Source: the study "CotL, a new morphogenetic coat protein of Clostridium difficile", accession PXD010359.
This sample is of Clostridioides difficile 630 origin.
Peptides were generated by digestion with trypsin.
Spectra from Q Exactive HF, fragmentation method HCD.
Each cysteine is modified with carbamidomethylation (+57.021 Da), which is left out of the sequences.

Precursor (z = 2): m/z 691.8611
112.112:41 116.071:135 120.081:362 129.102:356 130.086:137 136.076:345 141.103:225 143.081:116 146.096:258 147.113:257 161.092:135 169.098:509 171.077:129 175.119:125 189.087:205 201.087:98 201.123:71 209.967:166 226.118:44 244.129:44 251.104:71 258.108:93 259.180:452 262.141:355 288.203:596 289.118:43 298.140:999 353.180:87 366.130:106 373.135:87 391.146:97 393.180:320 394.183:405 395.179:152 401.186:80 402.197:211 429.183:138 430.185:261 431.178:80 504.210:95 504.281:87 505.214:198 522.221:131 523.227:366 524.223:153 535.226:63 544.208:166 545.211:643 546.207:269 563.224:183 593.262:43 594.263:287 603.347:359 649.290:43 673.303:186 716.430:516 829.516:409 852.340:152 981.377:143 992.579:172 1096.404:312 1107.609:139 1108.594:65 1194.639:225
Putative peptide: STSDYLIVTDLR - 0.99
Modifications: none
Elemental formula: C60H99N15O22
Calculated monoisotopic mass: 1381.7089 Da
Bonds covered: 9 of 11
Source protein: SH3 type 3 domain-containing protein (CD630_30070, Q184J8)
Species: Clostridioides difficile
Precursor neutral mass: 1381.708 Da
Residues whose order the peaks leave open: S1-T2, T9-D10
Annotated peaks: y1 175.119, y2 288.203, y4 504.281, y5 603.347, y6 716.430, y7 829.516, y8 992.579, y9 1107.609, y10 1194.639, b2 189.087, b4 391.146, b2-18 171.077, b3-18 258.108, b4-18 373.135, b6-18 649.290, a2 161.092, int SDY 366.130, Y immonium 136.076